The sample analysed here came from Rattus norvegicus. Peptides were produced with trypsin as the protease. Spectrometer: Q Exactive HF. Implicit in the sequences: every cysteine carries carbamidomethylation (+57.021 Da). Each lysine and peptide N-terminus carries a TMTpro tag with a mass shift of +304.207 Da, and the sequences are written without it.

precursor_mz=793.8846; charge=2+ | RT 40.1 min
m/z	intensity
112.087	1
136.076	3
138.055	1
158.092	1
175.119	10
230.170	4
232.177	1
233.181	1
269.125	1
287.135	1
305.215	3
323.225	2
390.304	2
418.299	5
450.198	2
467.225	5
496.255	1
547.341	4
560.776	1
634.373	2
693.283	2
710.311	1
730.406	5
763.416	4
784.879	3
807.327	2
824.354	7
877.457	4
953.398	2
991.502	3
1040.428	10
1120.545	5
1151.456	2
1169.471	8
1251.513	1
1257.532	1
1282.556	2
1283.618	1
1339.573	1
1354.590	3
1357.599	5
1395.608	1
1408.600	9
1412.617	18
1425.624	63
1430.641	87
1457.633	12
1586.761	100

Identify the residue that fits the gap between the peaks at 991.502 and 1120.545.
Gap: 129.043 | Match: glutamate (E) | Residue mass: 129.043

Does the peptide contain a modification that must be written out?
Nope.

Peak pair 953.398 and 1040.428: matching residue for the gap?
Here the gap is 87.030, a match for serine (S) with its residue mass of 87.032.

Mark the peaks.
ion	m/z
y1	175.12
y3	467.23
y5	710.31
y6	824.35
y7	953.40
y8	1040.43
y9	1169.47
b1	418.30
b2	547.34
b3	634.37
b4	763.42
b5	877.46
b6	991.50
b7	1120.55
b8	1283.62
y1-NH3	158.09
y2-NH3	287.14
y3-NH3	450.20
y5-NH3	693.28
y6-NH3	807.33
y9-H2O	1151.46
a1	390.30
precursor-H2O 2+	784.88
precursor	1586.76
Imm-R-NH3	112.09
Imm-Y	136.08
whole tag	305.22

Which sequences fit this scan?
LESENNEYER
Match confidence: 99%
Could also be: none close

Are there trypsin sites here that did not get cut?
No, none.

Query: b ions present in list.
b1, b2, b3, b4, b5, b6, b7 and b8.

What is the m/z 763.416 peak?
What appears at m/z 763.416 is b4, namely the first 4 residues (LESE), charge 1+.

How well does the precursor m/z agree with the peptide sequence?
That is an error of +0.1 ppm, since the calculated m/z is 793.8845.